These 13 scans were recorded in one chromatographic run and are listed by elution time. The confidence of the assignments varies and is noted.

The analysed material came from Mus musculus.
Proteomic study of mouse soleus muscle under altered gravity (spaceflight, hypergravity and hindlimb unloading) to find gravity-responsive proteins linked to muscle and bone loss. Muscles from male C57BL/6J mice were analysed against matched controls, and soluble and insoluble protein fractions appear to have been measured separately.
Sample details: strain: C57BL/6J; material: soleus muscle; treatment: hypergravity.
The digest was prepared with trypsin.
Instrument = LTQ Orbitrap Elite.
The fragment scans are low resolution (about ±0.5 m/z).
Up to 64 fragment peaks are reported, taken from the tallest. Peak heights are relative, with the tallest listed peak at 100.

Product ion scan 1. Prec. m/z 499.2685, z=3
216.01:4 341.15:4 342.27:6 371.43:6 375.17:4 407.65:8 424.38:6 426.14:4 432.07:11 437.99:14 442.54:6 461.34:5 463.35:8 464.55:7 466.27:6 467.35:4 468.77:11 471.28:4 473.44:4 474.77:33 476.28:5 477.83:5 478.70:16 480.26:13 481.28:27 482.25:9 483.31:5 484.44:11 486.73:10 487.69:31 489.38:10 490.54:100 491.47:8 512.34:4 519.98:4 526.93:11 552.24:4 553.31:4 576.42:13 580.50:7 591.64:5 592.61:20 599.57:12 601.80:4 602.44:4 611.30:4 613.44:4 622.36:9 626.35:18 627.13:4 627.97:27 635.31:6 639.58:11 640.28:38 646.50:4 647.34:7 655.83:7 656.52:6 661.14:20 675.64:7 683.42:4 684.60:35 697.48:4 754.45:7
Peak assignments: y4 = 512.34; y5 +N = 626.35; y6 +A = 697.48; y7 +G = 754.45; y10++ +K[+57.0215]DE = 592.61; y11++ +A = 627.97; y12++ +I = 684.60; b5 = 613.44; b4-H2O = 480.26; b4-NH3 = 481.28; b4-NH3 isotope = 482.25
Ranking: {"KIAK[+57.0215]DEGANAFFK": 0.35, "KIAKD[+57.0215]EGANAFFK": 0.20, "KIAKDE[+57.0215]GANAFFK": 0.10, "K[+57.0215]IAKDEGANAFFK": 0.05}
The fragments leave the site open.
Neutral mass: 1494.784 Da

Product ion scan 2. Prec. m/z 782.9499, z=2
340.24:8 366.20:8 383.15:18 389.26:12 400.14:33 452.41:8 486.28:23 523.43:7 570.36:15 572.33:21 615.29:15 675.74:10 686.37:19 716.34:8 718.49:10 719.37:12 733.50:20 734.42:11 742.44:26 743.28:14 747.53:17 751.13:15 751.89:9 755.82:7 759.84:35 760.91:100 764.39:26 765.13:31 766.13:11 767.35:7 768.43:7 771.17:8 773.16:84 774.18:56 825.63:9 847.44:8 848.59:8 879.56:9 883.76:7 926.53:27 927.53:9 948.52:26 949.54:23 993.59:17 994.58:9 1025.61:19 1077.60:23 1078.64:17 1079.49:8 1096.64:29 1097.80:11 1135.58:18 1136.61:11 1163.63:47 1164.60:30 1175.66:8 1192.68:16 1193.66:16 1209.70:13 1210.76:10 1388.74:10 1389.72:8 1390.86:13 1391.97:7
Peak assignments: y5 = 572.33; y6 +N = 686.37; b4 = 452.41; b5 +A = 523.43; b8 +VTR = 879.56; b9 +N = 993.59; b13 = 1390.86; y8-NH3 = 926.53; y9-NH3 = 1025.61; y10-NH3 = 1096.64; y11-NH3 = 1209.70; y8-NH3 isotope = 927.53; b9 isotope = 994.58; y10-NH3 isotope = 1097.80; y11-NH3 isotope = 1210.76; b13 isotope = 1391.97
Ranking: {"[+57.0215]-APIIAVTRNPQTAR": 0.30}
Neutral mass: 1563.885 Da

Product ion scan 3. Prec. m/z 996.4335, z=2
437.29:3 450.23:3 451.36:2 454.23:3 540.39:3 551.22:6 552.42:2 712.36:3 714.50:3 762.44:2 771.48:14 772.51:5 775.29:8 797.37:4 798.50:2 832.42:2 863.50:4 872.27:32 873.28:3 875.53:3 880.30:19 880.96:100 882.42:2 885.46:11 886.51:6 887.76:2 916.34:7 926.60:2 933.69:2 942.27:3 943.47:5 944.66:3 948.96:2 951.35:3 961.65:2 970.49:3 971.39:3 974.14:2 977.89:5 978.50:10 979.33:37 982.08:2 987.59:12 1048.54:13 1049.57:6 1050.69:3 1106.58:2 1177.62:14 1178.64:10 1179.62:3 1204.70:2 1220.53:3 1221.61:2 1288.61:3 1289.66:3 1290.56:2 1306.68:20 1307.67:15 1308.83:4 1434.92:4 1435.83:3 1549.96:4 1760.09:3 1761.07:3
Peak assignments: y4 = 450.23; y6 +YT = 714.50; y7 +G = 771.48; y10 +EYN[+0.9840] = 1178.64; y11 +E = 1307.67; y13++ +NK = 775.29; y14++ +N = 832.42; y15++ +P = 880.96; b8 = 943.47; b9 +Y = 1106.58; b10 +N[+0.9840] = 1221.61; y15-H2O++ = 872.27; b5-NH3 = 540.39; b7-NH3 = 797.37; b8-NH3 = 926.60; prec-H2O++ = 987.59; y7 isotope = 772.51; b7-NH3 isotope = 798.50; b8 isotope = 944.66; y10 isotope = 1179.62; y11 isotope = 1308.83
Ranking: {"C[+57.0215]APNNKEEYN[+0.9840]GYTGAFR": 0.90}
PTMs: carbamidomethylation on C1 and deamidation on N10
Molecular formula: C85H122N24O30S
Neutral mass: 1990.852 Da

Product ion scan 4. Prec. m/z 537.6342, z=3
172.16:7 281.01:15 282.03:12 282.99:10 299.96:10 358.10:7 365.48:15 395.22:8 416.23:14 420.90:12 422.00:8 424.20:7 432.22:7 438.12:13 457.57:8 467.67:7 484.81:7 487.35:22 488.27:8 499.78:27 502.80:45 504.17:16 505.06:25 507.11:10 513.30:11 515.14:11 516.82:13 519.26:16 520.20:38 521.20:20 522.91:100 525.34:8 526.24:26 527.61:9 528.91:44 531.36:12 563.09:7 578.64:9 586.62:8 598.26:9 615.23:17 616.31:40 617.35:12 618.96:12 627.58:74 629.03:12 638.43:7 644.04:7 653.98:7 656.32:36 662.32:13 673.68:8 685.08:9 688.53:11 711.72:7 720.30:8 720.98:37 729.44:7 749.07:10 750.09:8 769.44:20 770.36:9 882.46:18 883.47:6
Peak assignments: y3 +IKR = 416.23; y4 +A = 487.35; y5 +E = 616.31; y6 +L = 729.44; y6++ = 365.48; y9++ +GEL = 515.14; y11++ +PK = 627.58; y12++ +E[+57.0215] = 720.30; y13++ +G = 749.07; y13+++ = 499.78; b3 +GGG = 172.16; b4 +E[+57.0215] = 358.10; b8 = 769.44; b9 +L = 882.46; b11++ +LE = 563.09; b12++ or y5-H2O = 598.26; y4 isotope = 488.27; y5 isotope = 617.35; b8 isotope = 770.36; b9 isotope = 883.47
Ranking: {"GGGE[+57.0215]PKGELLEAIKR": 0.40, "[+57.0215]-GGGEPKGELLEAIKR": 0.30}
The fragments leave the site open.
Neutral mass: 1609.881 Da

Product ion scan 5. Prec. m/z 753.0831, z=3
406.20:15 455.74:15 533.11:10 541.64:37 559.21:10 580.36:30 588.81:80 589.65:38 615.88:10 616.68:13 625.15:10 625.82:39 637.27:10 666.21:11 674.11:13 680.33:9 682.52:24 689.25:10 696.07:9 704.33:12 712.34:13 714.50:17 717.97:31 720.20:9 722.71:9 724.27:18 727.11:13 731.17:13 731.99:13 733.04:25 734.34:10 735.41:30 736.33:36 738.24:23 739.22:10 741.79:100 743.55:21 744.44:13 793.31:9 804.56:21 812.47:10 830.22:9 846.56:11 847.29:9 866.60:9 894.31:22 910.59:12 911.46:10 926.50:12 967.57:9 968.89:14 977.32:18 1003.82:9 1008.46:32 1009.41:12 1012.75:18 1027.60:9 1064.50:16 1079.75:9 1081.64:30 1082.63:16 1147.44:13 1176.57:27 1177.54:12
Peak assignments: y4 = 406.20; y7 +NC[+57.0215]L = 793.31; y8 +T = 894.31; y9 +N = 1008.46; y11 +PA = 1176.57; y11++ = 588.81; b8 = 910.59; b9 +G = 967.57; b10 +N = 1081.64; b10++ = 541.64; b12++ +PA = 625.82; b13++ +N = 682.52; b14++ +T = 733.04; b17++ +NC[+57.0215]L = 926.50; b19++ or y19-H2O++ = 1012.75; y9 isotope = 1009.41; b10 isotope = 1082.63; y11 isotope = 1177.54
Ranking: {"KSVK[+57.0215]VIVVGNPANTNC[+57.0215]LTASK": 0.25, "[+57.0215]-KSVKVIVVGNPANTNC[+57.0215]LTASK": 0.20, "K[+57.0215]SVKVIVVGNPANTNC[+57.0215]LTASK": 0.20}
The fragments leave the site open.
Neutral mass: 2256.227 Da

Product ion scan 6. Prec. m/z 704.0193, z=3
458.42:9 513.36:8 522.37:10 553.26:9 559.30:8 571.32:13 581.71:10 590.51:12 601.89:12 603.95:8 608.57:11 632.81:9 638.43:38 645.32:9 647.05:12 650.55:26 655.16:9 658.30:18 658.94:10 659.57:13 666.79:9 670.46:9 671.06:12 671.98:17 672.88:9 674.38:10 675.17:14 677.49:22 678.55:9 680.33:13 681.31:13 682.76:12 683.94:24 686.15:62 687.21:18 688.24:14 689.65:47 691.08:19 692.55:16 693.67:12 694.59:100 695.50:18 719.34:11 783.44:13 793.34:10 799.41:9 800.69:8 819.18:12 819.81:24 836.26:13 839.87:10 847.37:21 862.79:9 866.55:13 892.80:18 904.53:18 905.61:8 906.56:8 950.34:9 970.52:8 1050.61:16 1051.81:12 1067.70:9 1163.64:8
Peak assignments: y5 = 559.30; y6 +C[+57.0215] = 719.34; y7 +Q = 847.37; y8 +G = 904.53; y13++ = 799.41; y16+++ +KGE = 638.43; b5 = 513.36; b9++ = 522.37; b10++ +Y = 603.95; y8 isotope = 905.61
Ranking: {"TPKGEMK[+57.0215]ITYGQC[+57.0215]GDVLR": 0.20, "TPKGEM[+57.0215]KITYGQC[+57.0215]GDVLR": 0.20}
The fragments leave the site open.
Neutral mass: 2109.036 Da

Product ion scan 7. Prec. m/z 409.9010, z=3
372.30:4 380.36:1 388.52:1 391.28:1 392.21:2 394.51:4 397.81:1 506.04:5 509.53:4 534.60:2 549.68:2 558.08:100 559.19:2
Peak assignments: none made
Ranking: none found
Neutral mass: 1226.681 Da

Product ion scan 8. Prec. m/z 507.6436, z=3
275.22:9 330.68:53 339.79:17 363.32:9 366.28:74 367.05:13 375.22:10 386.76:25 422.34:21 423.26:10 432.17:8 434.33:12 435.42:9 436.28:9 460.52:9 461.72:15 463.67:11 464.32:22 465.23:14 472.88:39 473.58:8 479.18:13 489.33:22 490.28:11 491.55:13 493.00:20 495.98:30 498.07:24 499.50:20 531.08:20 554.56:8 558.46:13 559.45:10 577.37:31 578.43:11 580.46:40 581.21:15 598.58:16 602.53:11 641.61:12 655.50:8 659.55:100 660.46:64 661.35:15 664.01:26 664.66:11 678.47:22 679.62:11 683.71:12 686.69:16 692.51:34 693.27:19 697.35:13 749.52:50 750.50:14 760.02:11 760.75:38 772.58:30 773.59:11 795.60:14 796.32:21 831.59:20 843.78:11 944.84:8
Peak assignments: y2 +QK = 275.22; y6 = 659.55; y7 +L = 772.58; y7++ = 386.76; y8++ +A = 422.34; b6 = 678.47; b6++ = 339.79; b7 +A = 749.52; b7++ = 375.22; b8++ +L = 432.17; b4-H2O = 434.33; b7-H2O++ = 366.28; b6 isotope = 679.62; b7 isotope = 750.50; y7 isotope = 773.59
Ranking: {"NSLHLLALLLSAQK": 0.30}
Neutral mass: 1519.909 Da

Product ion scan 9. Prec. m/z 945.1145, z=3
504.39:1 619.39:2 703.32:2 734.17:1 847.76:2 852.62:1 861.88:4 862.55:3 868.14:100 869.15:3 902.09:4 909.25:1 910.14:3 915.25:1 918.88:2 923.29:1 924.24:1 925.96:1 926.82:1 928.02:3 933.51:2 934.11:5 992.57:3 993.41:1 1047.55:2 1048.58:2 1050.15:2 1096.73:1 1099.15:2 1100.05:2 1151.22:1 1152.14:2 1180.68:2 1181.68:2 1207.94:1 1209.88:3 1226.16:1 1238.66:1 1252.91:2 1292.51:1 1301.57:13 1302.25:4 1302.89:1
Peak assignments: y22++ = 1252.91; y23++ +P = 1301.57; b16-H2O++ or y23+++ = 868.14
Ranking: {"MTPSGYTLDQC[+57.0215]IQTGVDNPGH[+57.0215]PFIK": 0.20, "MTPSGYTLDQC[+57.0215]IQTGVD[+57.0215]NPGHPFIK": 0.15}
The fragments leave the site open.
Neutral mass: 2832.322 Da

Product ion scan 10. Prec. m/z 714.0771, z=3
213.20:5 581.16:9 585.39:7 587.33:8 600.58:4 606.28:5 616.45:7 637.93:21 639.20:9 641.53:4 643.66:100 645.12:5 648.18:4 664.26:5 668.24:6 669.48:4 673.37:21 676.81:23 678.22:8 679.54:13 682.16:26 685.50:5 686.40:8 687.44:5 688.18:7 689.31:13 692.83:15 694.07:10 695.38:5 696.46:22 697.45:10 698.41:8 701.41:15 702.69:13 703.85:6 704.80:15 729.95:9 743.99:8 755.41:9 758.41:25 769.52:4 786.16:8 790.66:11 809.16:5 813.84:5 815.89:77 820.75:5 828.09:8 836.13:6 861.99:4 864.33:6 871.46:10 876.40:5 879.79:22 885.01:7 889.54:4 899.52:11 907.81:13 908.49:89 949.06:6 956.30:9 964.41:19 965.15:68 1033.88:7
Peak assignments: none made
Ranking: not identified
Neutral mass: 2139.209 Da

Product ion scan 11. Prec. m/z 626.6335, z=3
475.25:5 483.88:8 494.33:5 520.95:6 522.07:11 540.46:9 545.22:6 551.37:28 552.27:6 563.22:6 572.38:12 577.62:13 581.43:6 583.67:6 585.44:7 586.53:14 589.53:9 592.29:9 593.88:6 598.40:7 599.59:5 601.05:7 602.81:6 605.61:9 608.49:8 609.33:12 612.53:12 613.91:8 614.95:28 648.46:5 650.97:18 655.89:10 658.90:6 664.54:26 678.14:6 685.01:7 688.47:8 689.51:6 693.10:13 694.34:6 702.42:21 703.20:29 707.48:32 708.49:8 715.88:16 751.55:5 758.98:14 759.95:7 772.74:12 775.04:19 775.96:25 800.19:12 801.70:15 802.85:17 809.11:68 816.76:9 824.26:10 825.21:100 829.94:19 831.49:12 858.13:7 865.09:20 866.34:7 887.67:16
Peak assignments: y4 = 494.33; y5 +G = 551.37; y7 +GV = 707.48; y11++ = 612.53; y13++ +DY = 751.55; y14++ +D = 809.11; b9++ = 586.53; b10++ +G = 614.95; b11++ +V = 664.54; b12++ +G = 693.10; b6-H2O = 825.21; y5 isotope = 552.27; y7 isotope = 708.49
Ranking: {"NFDDYM[+57.0215]KSLGVGFATR": 0.20, "NFDDYMK[+57.0215]SLGVGFATR": 0.10}
The fragments leave the site open.
Neutral mass: 1876.879 Da

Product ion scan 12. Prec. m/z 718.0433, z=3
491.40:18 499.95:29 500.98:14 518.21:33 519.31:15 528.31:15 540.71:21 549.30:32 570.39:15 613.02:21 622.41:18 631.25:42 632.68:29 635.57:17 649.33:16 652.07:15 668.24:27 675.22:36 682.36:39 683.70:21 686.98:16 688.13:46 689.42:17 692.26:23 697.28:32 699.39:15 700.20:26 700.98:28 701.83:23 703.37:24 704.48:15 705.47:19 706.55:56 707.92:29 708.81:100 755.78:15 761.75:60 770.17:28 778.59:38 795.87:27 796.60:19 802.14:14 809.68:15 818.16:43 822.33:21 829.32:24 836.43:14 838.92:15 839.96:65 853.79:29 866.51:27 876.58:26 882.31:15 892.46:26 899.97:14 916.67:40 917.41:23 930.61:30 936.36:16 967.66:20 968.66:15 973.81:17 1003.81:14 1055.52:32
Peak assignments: y6 = 518.21; y7 +L = 631.25; y8 +F = 778.59; y9 +N = 892.46; y10 +Y = 1055.52; y10++ = 528.31; y13++ +QEV = 706.55; b8++ = 499.95; b9++ +V = 549.30; b11++ +YN = 688.13; b12++ +F = 761.75; b13++ +L = 818.16; b18++ = 1003.81; y6 isotope = 519.31
Ranking: {"[+43.0058]-RAKDINQEVYNFLATAGAK": 0.55, "RAK[+43.0058]DINQEVYNFLATAGAK": 0.05}
The fragments leave the site open.
Neutral mass: 2151.108 Da

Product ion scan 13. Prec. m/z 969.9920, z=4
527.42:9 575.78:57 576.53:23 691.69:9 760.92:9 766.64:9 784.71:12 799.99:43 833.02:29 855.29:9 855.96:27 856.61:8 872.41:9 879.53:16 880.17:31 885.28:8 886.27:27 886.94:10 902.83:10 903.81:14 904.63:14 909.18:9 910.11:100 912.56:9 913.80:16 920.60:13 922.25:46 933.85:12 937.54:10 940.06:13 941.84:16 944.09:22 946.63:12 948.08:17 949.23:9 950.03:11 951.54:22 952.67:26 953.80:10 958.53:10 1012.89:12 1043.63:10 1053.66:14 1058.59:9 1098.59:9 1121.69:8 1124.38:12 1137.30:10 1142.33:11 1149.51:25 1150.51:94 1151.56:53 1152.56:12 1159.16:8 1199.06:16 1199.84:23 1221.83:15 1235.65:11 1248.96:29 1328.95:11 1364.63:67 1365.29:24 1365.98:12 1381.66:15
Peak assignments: y7 = 855.29; y9 +PT = 1053.66; y10 +P = 1150.51; y10++ = 575.78; y12 +C[+57.0215]A = 1381.66; y17++ = 933.85; b15++ = 872.41; b16++ +V = 922.25; b21++ = 1149.51; b22++ +V = 1199.06; b22+++ = 799.99; b23++ +V = 1248.96; b24++ +C[+57.0215] = 1328.95; b25++ +A = 1364.63; b25+++ = 910.11; b7 or b24+++ = 886.27; y10 isotope = 1151.56
Ranking: {"KK[+57.0215]C[+57.0215]LGELIC[+57.0215]TLNAANVPAGTEVVC[+57.0215]APPTAYIDFAR": 0.10, "K[+57.0215]KC[+57.0215]LGELIC[+57.0215]TLNAANVPAGTEVVC[+57.0215]APPTAYIDFAR": 0.10, "[+57.0215]-KKC[+57.0215]LGELIC[+57.0215]TLNAANVPAGTEVVC[+57.0215]APPTAYIDFAR": 0.10, "KKC[+57.0215]LGE[+57.0215]LIC[+57.0215]TLNAANVPAGTEVVC[+57.0215]APPTAYIDFAR": 0.05}
The fragments leave the site open.
Neutral mass: 3875.939 Da